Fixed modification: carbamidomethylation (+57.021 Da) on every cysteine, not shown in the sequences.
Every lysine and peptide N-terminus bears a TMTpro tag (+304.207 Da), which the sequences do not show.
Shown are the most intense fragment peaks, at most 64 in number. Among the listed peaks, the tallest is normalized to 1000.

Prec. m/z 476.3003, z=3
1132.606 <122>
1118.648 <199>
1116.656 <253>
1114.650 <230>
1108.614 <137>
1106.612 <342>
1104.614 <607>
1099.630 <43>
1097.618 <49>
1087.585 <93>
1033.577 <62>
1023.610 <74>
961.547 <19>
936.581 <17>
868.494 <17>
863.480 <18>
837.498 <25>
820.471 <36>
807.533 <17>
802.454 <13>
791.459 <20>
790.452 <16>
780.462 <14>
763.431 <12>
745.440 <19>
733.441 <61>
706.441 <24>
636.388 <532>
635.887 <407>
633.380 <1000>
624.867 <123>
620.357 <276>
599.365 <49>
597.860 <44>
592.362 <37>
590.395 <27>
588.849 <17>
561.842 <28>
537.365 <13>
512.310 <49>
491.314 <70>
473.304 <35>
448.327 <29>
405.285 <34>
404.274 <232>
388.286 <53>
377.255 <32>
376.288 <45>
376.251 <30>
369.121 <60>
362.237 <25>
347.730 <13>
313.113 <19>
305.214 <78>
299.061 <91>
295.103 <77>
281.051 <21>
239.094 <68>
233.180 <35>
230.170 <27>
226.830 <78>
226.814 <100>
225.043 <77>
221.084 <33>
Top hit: VSEISKR (0.99)
Chemical formula: C50[13C]14H113N13[15N]4O18 | Share of listed intensity explained: 17%
What each peak is: 305.214 [whole tag], 347.730 [y3++], 376.288 [a1+], 404.274 [y4++], 473.304 [b2-H2O+], 491.314 [b2+], 512.310 [y6++], 590.395 [y2-NH3+], 592.362 [a3+], 620.357 [b3+], 733.441 [b4+], 802.454 [b5-H2O+], 807.533 [y4+], 820.471 [b5+], 936.581 [y5+], 1023.610 [y6+]

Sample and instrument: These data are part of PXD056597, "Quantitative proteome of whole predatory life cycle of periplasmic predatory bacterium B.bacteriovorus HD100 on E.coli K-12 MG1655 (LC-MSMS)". Sample: Bdellovibrio bacteriovorus HD100. Proteolysis was carried out with trypsin. Data acquired on Orbitrap Fusion Lumos.